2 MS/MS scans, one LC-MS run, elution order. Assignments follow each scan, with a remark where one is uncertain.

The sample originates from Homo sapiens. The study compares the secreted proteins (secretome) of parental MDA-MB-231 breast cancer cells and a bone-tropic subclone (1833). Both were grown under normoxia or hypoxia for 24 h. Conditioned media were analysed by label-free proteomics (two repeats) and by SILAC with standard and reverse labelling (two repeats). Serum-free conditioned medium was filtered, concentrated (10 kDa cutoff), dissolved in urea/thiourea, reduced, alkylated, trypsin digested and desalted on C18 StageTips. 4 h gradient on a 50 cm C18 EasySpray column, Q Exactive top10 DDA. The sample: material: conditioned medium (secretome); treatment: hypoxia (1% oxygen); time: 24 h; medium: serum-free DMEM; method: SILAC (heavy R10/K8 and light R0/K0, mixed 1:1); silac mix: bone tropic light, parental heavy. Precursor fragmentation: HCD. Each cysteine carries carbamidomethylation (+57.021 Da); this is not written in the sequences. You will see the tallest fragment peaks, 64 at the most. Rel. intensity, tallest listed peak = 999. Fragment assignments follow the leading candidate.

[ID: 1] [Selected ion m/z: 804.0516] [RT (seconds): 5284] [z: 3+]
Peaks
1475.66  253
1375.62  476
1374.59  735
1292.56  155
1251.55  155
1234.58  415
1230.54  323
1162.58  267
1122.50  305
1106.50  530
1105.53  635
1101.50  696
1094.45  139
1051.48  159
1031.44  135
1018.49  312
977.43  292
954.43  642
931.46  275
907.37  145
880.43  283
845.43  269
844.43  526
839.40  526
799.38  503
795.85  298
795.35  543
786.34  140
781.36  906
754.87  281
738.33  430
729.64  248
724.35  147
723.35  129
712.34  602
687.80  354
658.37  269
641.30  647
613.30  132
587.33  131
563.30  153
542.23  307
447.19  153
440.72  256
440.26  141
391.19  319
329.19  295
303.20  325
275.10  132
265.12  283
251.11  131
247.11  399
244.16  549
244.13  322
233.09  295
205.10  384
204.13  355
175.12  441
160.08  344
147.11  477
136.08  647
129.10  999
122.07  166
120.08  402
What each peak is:
y1 +R 175.12
y4 +EMK 563.30
y6 +FE 839.40
y7 +D 954.43
y8 +F 1101.50
y9 +E 1230.54
y11 +GS 1374.59
y11^2 687.80
y12^2 +T 738.33
b2 +KN(deam) 244.13
F immonium 120.08
Y immonium 136.08
Possible sequences:
1) KN(deam)IYKRMTGSEFDFEEMKR, probability 0.98
Modified residues: deamidation on N2 | Bonds covered: 9 of 18 | Protein match: Rab GDP dissociation inhibitor beta (GDI2, P50395) | Protein's organism: Homo sapiens

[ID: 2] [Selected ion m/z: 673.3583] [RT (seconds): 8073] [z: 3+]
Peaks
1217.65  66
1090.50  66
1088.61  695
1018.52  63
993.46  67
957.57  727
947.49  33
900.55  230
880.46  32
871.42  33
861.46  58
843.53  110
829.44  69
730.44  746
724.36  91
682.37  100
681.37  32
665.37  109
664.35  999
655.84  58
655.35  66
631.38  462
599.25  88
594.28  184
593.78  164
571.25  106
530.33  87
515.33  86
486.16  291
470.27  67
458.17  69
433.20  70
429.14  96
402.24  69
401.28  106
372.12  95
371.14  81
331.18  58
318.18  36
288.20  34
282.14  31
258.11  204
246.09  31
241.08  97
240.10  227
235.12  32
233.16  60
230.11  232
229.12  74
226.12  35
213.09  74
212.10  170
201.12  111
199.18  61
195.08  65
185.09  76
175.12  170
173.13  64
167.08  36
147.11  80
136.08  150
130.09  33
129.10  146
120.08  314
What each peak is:
y1 +R 175.12
y2 +I 288.20
y3 +L 401.28
y4 +E 530.33
y5 +T 631.38
y6 +V 730.44
y7 +I 843.53
y8 +G 900.55
y9 +G 957.57
y10 +M 1088.61
y11 +E 1217.65
b2 +NM 246.09
b6-17 655.35
Possible sequences:
1) NMGKLKQ(deam)EMGGIVTELIR, probability 0.55
2) N(deam)MGKLKQEMGGIVTELIR, probability 0.20
3) NMGKLKQEMGGIVTELIR with an M+1 precursor, probability 0.15
Protein match: CD82 antigen (CD82, P27701) | Protein's organism: Homo sapiens